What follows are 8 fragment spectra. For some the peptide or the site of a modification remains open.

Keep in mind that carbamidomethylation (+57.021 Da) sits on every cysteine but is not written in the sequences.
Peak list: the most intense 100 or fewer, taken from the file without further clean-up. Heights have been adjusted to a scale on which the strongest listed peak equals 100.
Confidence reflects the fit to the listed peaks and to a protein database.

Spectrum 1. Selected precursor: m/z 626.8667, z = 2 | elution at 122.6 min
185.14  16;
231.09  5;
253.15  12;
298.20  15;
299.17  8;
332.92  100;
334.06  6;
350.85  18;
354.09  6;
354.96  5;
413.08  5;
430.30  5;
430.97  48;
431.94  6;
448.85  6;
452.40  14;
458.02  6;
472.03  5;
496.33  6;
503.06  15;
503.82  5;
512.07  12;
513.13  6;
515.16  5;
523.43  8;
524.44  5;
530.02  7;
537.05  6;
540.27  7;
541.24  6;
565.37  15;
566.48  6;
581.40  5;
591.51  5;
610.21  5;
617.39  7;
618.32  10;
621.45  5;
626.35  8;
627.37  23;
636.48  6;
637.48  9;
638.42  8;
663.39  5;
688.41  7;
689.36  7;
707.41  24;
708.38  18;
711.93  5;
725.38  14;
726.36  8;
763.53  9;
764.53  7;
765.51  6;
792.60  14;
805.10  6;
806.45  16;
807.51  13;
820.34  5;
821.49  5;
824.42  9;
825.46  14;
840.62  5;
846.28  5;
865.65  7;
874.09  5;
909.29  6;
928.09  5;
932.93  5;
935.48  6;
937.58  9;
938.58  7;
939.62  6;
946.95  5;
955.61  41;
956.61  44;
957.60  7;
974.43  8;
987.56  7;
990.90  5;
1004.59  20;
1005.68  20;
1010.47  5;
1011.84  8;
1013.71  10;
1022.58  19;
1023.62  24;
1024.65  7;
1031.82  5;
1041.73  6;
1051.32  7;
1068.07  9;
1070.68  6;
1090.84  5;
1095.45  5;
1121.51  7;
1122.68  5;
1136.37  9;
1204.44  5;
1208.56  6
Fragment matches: 231.09 -> y2 +VL, 617.39 -> y7, 688.41 -> y8 +A, 955.61 -> y11 +PGL, 185.14 -> b2 +IA, 298.20 -> b3 +I, 452.40 -> b5 +PG, 565.37 -> b6 +L, 636.48 -> b7 +A, 764.53 -> b9 +GA, 821.49 -> b10 +G, 935.48 -> b11 +N, 1022.58 -> b12 +S, 937.58 -> y11-H2O, 1004.59 -> b12-H2O, 566.48 -> b6 isotope
Peptide matches:
1. IAIPGLAGAGNSVL, secure, 98%
PTMs: none
Precursor error: +0.1 ppm
Explained intensity: 19%
Source protein: Polypyrimidine tract-binding protein 1 (PTBP1, P26599)
Species: Homo sapiens
Cleavage: one end was not made by the enzyme

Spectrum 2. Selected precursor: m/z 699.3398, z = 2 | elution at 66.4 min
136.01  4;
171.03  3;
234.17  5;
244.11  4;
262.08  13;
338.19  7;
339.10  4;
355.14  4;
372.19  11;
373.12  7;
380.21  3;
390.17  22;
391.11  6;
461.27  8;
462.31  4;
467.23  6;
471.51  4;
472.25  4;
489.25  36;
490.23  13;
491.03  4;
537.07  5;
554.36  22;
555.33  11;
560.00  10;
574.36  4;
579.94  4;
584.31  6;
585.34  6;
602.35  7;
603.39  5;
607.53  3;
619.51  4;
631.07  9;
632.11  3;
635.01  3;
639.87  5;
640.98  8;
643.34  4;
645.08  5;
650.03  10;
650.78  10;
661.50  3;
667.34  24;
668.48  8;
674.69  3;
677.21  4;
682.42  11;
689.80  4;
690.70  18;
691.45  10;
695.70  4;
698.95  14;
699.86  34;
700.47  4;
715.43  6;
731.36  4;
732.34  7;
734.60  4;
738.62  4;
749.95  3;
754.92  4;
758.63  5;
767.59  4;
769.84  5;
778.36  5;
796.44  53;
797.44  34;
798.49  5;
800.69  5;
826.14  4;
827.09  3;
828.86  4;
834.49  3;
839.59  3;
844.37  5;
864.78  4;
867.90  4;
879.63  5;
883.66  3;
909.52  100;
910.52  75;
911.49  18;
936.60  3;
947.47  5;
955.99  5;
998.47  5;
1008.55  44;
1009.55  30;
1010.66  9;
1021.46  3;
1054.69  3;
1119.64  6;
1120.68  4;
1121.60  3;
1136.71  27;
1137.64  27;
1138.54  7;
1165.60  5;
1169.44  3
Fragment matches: 338.19 -> y2 +YR, 467.23 -> y3 +E, 554.36 -> y4 +S, 667.34 -> y5 +I, 796.44 -> y6 +E, 909.52 -> y7 +I, 1008.55 -> y8 +V, 1136.71 -> y9 +Q, 262.08 -> b2 +CT, 390.17 -> b3 +Q, 489.25 -> b4 +V, 602.35 -> b5 +I, 731.36 -> b6 +E, 844.37 -> b7 +I, 778.36 -> y6-H2O, 1119.64 -> y9-NH3, 560.00 -> y9-H2O²⁺, 244.11 -> b2-H2O, 372.19 -> b3-H2O, 472.25 -> b4-NH3, 584.31 -> b5-H2O, 585.34 -> b5-NH3, 234.17 -> a2, 461.27 -> a4, 574.36 -> a5, 690.70 -> parent-H2O²⁺, 136.01 -> imm. Y, 391.11 -> b3 isotope, 490.23 -> b4 isotope, 668.48 -> y5 isotope, 797.44 -> y6 isotope, 910.52 -> y7 isotope, 1009.55 -> y8 isotope, 1120.68 -> y9-NH3 isotope
Peptide matches:
1. CTQVIEISEYR, secure, 99%
PTMs: only the fixed ones
Precursor error: -0.4 ppm
Explained intensity: 61%
Source protein: Nucleolar protein 58 (NOP58, Q9Y2X3)
Species: Homo sapiens
Cleavage: one end was not made by the enzyme

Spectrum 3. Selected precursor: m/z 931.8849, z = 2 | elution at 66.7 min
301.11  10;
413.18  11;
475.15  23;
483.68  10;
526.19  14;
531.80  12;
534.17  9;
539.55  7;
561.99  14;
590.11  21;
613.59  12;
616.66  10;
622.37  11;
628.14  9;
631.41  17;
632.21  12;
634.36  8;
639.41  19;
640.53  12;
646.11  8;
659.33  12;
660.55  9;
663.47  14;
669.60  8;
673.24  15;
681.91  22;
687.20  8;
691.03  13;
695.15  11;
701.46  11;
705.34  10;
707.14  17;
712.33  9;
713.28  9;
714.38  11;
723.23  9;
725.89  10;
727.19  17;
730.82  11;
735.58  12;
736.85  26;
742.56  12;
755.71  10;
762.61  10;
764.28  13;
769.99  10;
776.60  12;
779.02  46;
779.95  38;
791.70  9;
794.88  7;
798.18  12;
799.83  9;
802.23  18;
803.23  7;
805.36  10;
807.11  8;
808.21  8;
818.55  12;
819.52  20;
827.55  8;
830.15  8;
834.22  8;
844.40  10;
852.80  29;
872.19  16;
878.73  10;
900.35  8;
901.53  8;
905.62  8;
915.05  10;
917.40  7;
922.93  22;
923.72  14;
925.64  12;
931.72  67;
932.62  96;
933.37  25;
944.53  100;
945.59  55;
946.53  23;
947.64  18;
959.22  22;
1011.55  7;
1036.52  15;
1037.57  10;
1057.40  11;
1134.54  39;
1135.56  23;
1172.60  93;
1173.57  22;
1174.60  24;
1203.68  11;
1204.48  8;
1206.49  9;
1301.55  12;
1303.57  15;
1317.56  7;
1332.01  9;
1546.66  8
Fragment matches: 475.15 -> y3 +WNR, 590.11 -> y4 +D, 705.34 -> y5 +D, 818.55 -> y6 +L, 1172.60 -> y9 +PEQ, 1301.55 -> y10 +E, 852.80 -> y13²⁺ +CQD, 561.99 -> b5, 691.03 -> b6 +E, 917.40 -> b8 +PE, 301.11 -> b3-H2O, 673.24 -> b6-H2O, 900.35 -> b8-NH3, 534.17 -> a5, 922.93 -> parent-H2O²⁺, 1173.57 -> y9 isotope
Peptide matches:
1. GTCQDEPEQLDDWNR, secure, 99%
PTMs: only the fixed ones
Precursor error: +0.8 ppm
Explained intensity: 19%
Source protein: Nuclear mitotic apparatus protein 1 (NUMA1, Q14980)
Species: Homo sapiens
Cleavage: one end was not made by the enzyme

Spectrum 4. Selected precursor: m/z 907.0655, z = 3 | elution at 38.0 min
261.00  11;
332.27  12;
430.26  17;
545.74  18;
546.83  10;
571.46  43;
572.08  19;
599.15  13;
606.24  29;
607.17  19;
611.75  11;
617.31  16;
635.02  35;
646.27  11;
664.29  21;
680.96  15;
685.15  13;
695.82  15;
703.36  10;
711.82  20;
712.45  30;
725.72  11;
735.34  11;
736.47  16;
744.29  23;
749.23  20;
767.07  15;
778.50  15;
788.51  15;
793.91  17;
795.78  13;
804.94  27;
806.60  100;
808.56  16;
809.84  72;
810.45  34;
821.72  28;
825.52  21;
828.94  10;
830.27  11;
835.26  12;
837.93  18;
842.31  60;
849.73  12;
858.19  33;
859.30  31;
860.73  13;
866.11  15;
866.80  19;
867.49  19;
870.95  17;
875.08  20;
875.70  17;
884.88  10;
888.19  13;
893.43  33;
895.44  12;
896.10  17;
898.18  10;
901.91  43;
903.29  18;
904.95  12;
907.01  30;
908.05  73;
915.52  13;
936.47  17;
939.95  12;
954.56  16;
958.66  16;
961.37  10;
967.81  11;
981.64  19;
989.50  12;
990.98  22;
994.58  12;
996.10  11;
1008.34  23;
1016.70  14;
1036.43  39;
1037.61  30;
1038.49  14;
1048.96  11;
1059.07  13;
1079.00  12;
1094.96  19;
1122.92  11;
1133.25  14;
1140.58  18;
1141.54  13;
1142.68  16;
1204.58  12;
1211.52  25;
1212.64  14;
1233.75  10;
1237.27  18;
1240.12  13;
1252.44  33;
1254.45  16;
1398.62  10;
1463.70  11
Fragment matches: 261.00 -> y2 +NK, 606.24 -> y5 +SEE, 806.60 -> y7 +TV, 1036.43 -> y9 +TE, 939.95 -> y18²⁺, 712.45 -> b6, 954.56 -> b8 +EL, 1140.58 -> b10 +GE, 1211.52 -> b11 +A, 635.02 -> b12²⁺ +G, 778.50 -> b15²⁺ +EAS, 842.31 -> b16²⁺ +Q, 936.47 -> b8-H2O, 1037.61 -> y9 isotope, 1141.54 -> b10 isotope, 1212.64 -> b11 isotope
Peptide matches:
1. TEQSHEELGEAGEASQTETVSEENK, secure, 99%
PTMs: none
Precursor error: +0.2 ppm
Explained intensity: 23%
Source protein: Oxysterol-binding protein-related protein 8 (OSBPL8, Q9BZF1)
Species: Homo sapiens
Cleavage: one end was not made by the enzyme

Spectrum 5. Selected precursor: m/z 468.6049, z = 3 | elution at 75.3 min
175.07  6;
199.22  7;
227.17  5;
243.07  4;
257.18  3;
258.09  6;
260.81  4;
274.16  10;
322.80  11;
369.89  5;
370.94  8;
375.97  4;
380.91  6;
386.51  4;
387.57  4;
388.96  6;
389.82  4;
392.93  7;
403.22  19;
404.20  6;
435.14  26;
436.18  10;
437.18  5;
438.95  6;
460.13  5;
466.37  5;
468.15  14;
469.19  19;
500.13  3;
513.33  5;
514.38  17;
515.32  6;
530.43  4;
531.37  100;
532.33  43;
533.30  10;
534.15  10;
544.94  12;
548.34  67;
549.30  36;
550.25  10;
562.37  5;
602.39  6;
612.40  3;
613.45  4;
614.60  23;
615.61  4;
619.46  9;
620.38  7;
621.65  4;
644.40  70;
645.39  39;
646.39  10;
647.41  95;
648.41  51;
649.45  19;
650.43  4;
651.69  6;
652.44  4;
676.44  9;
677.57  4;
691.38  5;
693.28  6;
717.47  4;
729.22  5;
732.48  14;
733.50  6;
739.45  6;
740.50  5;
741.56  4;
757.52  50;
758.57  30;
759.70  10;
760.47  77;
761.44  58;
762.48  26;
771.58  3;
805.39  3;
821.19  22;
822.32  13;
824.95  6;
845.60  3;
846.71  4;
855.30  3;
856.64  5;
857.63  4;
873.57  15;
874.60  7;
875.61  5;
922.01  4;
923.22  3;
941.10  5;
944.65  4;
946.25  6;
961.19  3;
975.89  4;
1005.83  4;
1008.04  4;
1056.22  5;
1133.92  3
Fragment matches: none made
Peptide matches: unknown

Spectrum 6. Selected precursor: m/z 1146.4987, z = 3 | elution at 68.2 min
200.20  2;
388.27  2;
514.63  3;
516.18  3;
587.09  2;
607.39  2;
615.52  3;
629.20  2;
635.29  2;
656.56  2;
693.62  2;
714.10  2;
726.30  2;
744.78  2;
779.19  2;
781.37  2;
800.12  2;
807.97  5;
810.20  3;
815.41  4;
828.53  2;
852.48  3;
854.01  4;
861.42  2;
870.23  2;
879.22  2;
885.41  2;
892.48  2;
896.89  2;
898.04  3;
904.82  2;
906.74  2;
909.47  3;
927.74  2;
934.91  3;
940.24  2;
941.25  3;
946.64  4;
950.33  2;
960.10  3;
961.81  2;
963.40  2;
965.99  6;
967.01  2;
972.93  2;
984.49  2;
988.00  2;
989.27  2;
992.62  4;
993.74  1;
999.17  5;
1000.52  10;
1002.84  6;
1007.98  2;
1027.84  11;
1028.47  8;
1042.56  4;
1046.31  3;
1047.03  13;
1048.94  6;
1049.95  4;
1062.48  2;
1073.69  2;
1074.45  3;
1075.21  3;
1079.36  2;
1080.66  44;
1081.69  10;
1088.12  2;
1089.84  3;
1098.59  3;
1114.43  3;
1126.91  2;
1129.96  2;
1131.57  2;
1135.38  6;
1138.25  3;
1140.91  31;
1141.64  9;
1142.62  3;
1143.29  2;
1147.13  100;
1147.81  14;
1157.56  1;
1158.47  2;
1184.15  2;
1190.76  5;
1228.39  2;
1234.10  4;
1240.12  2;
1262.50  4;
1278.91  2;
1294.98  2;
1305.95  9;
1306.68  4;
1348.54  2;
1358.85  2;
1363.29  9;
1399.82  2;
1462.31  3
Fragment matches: 388.27 -> y4, 516.18 -> y5 +K, 615.52 -> y6 +V, 1028.47 -> y10, 1157.56 -> y11 +E, 1262.50 -> y24²⁺, 1305.95 -> y25²⁺ +S, 1363.29 -> y26²⁺ +D, 1027.84 -> y29³⁺ +PEE, 200.20 -> b2 +AQ
Peptide matches:
1. AQTGPEEDSGSSEEESDSEEEAETLAQVKPSGK, probable, 90%
PTMs: none
Precursor error: -0.5 ppm
Explained intensity: 10%
Source protein: Treacle protein (TCOF1, Q13428)
Species: Homo sapiens
Cleavage: one end was not made by the enzyme

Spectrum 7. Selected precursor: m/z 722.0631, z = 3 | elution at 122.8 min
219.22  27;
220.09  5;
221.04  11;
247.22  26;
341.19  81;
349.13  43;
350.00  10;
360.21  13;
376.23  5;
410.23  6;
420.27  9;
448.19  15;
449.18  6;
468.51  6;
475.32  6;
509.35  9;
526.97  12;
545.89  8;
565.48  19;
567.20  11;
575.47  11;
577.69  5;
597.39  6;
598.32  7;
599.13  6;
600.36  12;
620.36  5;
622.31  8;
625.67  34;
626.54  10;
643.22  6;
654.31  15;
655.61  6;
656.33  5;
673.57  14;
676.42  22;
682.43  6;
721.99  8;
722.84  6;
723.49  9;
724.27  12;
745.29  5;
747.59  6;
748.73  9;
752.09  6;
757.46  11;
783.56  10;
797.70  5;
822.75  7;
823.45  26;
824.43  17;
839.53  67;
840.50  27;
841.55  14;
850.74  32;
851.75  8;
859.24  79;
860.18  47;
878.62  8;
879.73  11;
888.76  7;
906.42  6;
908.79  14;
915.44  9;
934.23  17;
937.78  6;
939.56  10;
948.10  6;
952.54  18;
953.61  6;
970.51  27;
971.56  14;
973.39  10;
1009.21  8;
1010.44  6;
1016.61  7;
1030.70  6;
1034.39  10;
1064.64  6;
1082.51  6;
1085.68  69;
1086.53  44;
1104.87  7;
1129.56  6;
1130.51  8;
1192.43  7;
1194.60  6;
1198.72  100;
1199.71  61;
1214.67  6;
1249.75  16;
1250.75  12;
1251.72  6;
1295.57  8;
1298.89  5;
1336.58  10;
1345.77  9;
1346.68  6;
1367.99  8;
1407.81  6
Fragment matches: 341.19 -> y3 +HGQ, 567.20 -> y5 +LL, 654.31 -> y6 +S, 839.53 -> y8 +GQ, 952.54 -> y9 +L, 1249.75 -> y12 +PSL, 625.67 -> y12²⁺, 1407.81 -> y14 +GT, 859.24 -> y17²⁺ +PVL, 908.79 -> y18²⁺ +V, 221.04 -> b2 +GY, 349.13 -> b3 +Q, 448.19 -> b4 +V, 757.46 -> b7 +PVL, 915.44 -> b9 +GT, 420.27 -> a4 or y8²⁺, 350.00 -> b3 isotope, 449.18 -> b4 isotope, 840.50 -> y8 isotope, 953.61 -> y9 isotope, 1250.75 -> y12 isotope
Peptide matches:
1. GYQVPVLGTPSLLGQSLLHGQ, secure, 99%
PTMs: none
Precursor error: -0.6 ppm
Explained intensity: 32%
Source protein: E3 ubiquitin-protein ligase RBBP6 (RBBP6, Q7Z6E9)
Species: Homo sapiens
Cleavage: one end was not made by the enzyme

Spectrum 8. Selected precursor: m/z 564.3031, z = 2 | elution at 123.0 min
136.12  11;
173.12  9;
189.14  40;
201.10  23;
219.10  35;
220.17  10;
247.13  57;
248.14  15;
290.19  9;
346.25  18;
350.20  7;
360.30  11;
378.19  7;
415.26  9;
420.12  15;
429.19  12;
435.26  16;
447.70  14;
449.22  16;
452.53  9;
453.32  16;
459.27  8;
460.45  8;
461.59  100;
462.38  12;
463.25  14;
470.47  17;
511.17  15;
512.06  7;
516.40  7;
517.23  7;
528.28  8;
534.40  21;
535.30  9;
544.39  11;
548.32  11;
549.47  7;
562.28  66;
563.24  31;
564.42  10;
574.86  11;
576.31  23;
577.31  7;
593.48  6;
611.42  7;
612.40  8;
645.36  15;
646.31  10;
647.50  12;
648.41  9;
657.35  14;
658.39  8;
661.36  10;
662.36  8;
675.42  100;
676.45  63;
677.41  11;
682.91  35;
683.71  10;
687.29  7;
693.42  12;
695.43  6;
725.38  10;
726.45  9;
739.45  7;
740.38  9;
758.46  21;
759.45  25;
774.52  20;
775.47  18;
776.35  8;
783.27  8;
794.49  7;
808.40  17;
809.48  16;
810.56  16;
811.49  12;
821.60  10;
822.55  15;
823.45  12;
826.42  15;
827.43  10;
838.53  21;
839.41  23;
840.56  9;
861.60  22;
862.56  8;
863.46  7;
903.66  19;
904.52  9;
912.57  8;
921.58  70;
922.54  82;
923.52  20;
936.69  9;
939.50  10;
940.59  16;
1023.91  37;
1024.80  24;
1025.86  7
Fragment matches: 189.14 -> y2 +VA, 290.19 -> y3 +T, 453.32 -> y4 +Y, 794.49 -> y7 +DII, 247.13 -> b2 +VF, 449.22 -> b4 +SD, 562.28 -> b5 +I, 675.42 -> b6 +I, 838.53 -> b7 +Y, 939.50 -> b8 +T, 435.26 -> y4-H2O, 548.32 -> y5-H2O, 661.36 -> y6-H2O, 657.35 -> b6-H2O, 921.58 -> b8-H2O, 219.10 -> a2, 136.12 -> imm. Y, 563.24 -> b5 isotope
Peptide matches:
1. VFSDIIYTVA, secure, 99%
PTMs: none
Precursor error: +0.5 ppm
Explained intensity: 30%
Source protein: THO complex subunit 2 (THOC2, Q8NI27)
Species: Homo sapiens
Cleavage: one end was not made by the enzyme

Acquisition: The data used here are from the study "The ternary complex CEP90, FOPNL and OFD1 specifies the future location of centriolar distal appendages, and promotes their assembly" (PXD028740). The biological source of the sample is Homo sapiens. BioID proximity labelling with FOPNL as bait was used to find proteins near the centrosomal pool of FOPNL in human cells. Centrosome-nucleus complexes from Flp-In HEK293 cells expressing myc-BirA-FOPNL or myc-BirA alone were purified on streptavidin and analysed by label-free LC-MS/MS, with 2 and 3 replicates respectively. Conditions of this sample: strain: HEK293 Flp-In T-REx; material: centrosome-nucleus complexes; extract: streptavidin pull-down (BioID). Digested with trypsin. Fragmentation was carried out by CID, with Orbitrap Fusion as the instrument. Fragment tolerance: 0.5 m/z.